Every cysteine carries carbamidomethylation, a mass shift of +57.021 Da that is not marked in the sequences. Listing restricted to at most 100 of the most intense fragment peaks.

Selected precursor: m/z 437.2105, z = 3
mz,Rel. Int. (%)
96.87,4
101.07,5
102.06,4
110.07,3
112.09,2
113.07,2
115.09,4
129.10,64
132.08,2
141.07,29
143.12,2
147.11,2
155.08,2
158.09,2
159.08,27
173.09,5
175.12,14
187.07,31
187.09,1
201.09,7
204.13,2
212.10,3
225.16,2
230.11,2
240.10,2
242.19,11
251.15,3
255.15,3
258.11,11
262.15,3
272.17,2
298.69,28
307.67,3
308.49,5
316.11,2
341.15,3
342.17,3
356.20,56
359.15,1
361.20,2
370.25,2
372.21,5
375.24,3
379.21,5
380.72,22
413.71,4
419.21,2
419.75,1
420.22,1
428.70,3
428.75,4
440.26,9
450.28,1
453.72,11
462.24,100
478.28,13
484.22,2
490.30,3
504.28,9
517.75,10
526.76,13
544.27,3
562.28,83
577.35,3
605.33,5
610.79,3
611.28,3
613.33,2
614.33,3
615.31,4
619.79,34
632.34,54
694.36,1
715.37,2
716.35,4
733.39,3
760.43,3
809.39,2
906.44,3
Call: ADAEPDDRPAPR, high
Modified residues: none
Matched intensity: 60%
Bonds covered: 10 of 11
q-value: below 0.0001
Measured neutral mass: 1308.610 Da
Stretches of unproven order: P9-A10
Assigned peaks:
* 102.06 = immonium E
* 112.09 = immonium R-NH3
* 158.09 = y1-NH3
* 159.08 = a2
* 173.09 = int(AE-CO)
* 175.12 = y1
* 187.07 = b2
* 201.09 = int(AE)
* 230.11 = a3
* 240.10 = b3-H2O
* 255.15 = y2-NH3
* 258.11 = b3
* 272.17 = y2
* 298.69 = y5++
* 316.11 = int(DAE)
* 356.20 = y6++
* 413.71 = y7++
* 440.26 = y4
* 453.72 = y8-NH3++
* 462.24 = y8++
* 484.22 = int(PDDR)
* 517.75 = y9-H2O++
* 526.76 = y9++
* 562.28 = y10++
* 610.79 = y11-H2O++
* 611.28 = y11-NH3++
* 619.79 = y11++
* 694.36 = y6-NH3
* 809.39 = y7-NH3
* 906.44 = y8-NH3

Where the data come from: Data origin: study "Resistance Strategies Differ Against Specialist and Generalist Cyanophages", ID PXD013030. Sample details: organism: Synechococcus; treatment: cyanophage infection. Proteins were proteolysed with trypsin. Precursors were fragmented using HCD; instrument: Q Exactive.